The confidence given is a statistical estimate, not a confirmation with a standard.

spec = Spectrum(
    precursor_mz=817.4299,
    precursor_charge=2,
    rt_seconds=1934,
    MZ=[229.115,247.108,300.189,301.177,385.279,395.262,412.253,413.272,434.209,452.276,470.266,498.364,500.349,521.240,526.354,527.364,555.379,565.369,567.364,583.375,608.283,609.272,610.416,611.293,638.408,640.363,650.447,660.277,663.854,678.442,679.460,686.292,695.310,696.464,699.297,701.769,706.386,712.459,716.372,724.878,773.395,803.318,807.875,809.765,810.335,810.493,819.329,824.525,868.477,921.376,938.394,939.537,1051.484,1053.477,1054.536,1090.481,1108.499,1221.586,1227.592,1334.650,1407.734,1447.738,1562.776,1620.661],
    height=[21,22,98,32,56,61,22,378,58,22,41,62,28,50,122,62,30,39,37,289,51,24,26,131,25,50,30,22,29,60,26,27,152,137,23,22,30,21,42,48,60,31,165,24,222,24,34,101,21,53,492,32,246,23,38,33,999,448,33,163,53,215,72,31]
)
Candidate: SVIILGLQDSSSQMR (0.99)
PTMs: none
Formula: C68H120N20O24S
Mass error: -3.2 ppm
Intensity explained: 78%
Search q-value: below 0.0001
Protein: Importin N-terminal domain-containing protein (PDIGIT_LOCUS9445, A0A9W4XLG8)
What each peak is: 300.19 = b3, 385.28 = a4, 395.26 = b4-H2O, 412.25 = int LGLQ, 413.27 = b4, 434.21 = y3, 498.36 = a5, 521.24 = y4, 526.35 = b5, 555.38 = a6, 565.37 = b6-H2O, 583.38 = b6, 608.28 = y5, 611.29 = y11^2, 678.44 = b7-H2O, 695.31 = y6, 696.46 = b7, 810.34 = y7, 824.53 = b8, 921.38 = y8-NH3, 938.39 = y8, 939.54 = b9, 1051.48 = y9, 1090.48 = y10-H2O, 1108.50 = y10, 1221.59 = y11, 1334.65 = y12, 1447.74 = y13

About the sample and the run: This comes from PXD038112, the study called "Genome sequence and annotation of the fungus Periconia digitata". This one is from Periconia digitata. Recorded for this sample: strain: Y3 (CNCM I-4278); material: mycelium. Protease used: trypsin. Data were collected on timsTOF Pro.